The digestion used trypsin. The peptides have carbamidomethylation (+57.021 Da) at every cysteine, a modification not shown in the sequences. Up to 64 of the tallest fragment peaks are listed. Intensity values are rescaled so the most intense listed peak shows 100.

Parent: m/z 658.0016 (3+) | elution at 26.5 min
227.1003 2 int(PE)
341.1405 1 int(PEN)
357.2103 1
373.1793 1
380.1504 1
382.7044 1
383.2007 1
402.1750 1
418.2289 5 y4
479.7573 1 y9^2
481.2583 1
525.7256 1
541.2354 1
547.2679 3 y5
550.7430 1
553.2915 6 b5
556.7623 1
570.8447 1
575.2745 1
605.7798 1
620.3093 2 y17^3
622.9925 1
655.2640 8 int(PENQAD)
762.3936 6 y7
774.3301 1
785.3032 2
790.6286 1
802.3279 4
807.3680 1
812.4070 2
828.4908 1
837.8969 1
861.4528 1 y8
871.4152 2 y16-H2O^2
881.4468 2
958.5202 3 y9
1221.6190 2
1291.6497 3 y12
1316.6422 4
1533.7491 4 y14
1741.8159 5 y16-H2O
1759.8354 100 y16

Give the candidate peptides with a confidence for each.
#1 IVPENQADFPVSKEEAAK 99%